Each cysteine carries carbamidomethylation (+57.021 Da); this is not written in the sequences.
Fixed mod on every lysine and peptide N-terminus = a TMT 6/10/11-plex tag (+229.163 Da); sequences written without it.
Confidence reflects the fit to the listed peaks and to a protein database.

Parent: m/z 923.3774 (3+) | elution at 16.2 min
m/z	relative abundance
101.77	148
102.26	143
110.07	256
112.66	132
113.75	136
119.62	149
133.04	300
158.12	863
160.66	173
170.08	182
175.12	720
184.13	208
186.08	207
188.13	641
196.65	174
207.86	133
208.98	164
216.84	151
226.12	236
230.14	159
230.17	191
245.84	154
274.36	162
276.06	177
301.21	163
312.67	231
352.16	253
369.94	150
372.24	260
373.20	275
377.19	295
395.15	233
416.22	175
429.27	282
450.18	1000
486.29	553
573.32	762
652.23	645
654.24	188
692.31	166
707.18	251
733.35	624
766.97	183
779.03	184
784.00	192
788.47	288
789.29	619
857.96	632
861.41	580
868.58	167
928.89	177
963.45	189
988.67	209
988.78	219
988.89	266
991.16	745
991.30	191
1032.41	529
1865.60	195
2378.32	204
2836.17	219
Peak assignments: 110.07 (imm. H), 133.04 (imm. C(cam)), 175.12 (y1), 230.17 (whole tag), 301.21 (b1), 372.24 (b2), 395.15 (y6(2+)), 429.27 (b3), 450.18 (y3), 486.29 (b4), 573.32 (b5), 652.23 (y5), 733.35 (b6), 789.29 (y6), 861.41 (b7), 1032.41 (y9)
Best hit: AAGGSCQTCDCNPQGSVHSDCDR (99%)
Elemental formula: C101[13C]4H167N36[15N]O43S4; Mass error: +3.5 ppm; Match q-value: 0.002; Organism: Mus musculus; Precursor neutral mass: 2767.110 Da

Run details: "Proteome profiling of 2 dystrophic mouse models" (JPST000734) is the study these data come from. The sample was taken from Mus musculus. Experimental condition: strain: C57BL/6 background; material: tibialis anterior muscle; health: mixed: healthy and Duchenne muscular dystrophy models; time: 80 weeks of age; multiplexed genotypes: wild type, mdx, mdx52 (3 mice each); fraction: IEF fraction 38. Proteins were subjected to digestion with trypsin. Spectra were recorded on Q Exactive using HCD fragmentation.